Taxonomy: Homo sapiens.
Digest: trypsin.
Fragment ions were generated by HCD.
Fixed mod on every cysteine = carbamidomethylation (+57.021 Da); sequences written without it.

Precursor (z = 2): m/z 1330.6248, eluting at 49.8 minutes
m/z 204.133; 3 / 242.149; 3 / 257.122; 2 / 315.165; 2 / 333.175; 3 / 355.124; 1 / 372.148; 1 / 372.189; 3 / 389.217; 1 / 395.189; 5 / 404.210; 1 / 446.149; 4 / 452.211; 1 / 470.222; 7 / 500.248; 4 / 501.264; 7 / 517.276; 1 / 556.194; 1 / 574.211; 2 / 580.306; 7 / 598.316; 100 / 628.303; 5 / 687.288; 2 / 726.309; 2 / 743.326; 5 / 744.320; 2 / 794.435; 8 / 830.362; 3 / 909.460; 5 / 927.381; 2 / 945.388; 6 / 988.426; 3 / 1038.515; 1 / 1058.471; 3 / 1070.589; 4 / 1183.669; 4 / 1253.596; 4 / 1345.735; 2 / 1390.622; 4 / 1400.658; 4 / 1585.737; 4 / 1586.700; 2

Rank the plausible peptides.
QFLQQDSDLGQFSQEDPVPPAEGK 99%

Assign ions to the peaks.
y2 at 204.133, int. LQ at 242.149, int. QQ at 257.122, y3-18 at 315.165, y3 at 333.175, int. QQD at 372.148, b3-17 at 372.189, b3 at 389.217, int. PPAE at 395.189, y4 at 404.210, int. QDSD at 446.149, int. PPAEG at 452.211, b4-17 at 500.248, y5 at 501.264, b4 at 517.276, y6-18 at 580.306, y6 at 598.316, b5-17 at 628.303, b6-17 at 743.326, y8 at 794.435, b7-17 at 830.362, y9 at 909.460, b8-17 at 945.388, y10 at 1038.515, b9-17 at 1058.471, y12 at 1253.596, b12-17 at 1390.622, y13 at 1400.658, y15 at 1585.737

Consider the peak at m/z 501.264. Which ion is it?
The peak at m/z 501.264 belongs to y5, i.e. the last 5 residues (PAEGK), charge 1+.